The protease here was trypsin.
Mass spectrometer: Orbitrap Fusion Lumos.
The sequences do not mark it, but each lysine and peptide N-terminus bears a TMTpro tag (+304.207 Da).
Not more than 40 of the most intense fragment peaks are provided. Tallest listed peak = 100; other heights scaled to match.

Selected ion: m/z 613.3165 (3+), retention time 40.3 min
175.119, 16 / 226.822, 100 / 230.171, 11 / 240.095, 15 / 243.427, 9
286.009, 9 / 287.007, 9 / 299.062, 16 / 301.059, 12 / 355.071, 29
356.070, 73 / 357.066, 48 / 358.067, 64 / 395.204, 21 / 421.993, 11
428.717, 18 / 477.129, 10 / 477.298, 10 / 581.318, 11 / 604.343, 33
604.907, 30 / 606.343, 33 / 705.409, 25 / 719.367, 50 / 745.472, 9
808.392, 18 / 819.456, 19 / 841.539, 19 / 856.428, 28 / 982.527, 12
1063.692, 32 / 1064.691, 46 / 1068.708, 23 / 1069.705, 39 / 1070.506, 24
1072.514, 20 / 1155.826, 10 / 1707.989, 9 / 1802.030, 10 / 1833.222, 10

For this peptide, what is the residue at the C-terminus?
R (arginine).

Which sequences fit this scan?
ATEVNYHDSGATIR - confident, 99%

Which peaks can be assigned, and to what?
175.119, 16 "y1" / 226.822, 100 "unknown" / 230.171, 11 "unknown" / 240.095, 15 "unknown" / 243.427, 9 "unknown"
286.009, 9 "unknown" / 287.007, 9 "unknown" / 299.062, 16 "unknown" / 301.059, 12 "unknown" / 355.071, 29 "unknown"
356.070, 73 "unknown" / 357.066, 48 "unknown" / 358.067, 64 "unknown" / 395.204, 21 "unknown" / 421.993, 11 "unknown"
428.717, 18 "y8^2+" / 477.129, 10 "unknown" / 477.298, 10 "b2" / 581.318, 11 "unknown" / 604.343, 33 "y6"
604.907, 30 "unknown" / 606.343, 33 "b3" / 705.409, 25 "b4" / 719.367, 50 "y7" / 745.472, 9 "unknown"
808.392, 18 "unknown" / 819.456, 19 "b5" / 841.539, 19 "unknown" / 856.428, 28 "y8" / 982.527, 12 "b6"
1063.692, 32 "unknown" / 1064.691, 46 "unknown" / 1068.708, 23 "unknown" / 1069.705, 39 "unknown" / 1070.506, 24 "unknown"
1072.514, 20 "unknown" / 1155.826, 10 "unknown" / 1707.989, 9 "unknown" / 1802.030, 10 "unknown" / 1833.222, 10 "unknown"

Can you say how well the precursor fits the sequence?
Since the calculated m/z is 613.3170, the error works out to -0.8 ppm.

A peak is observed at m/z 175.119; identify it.
Peak at m/z 175.119, assigned y1: the last residue (R), charge 1+.

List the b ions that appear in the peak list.
b2, b3, b4, b5 and b6.

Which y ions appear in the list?
y1, y6, y7 and y8.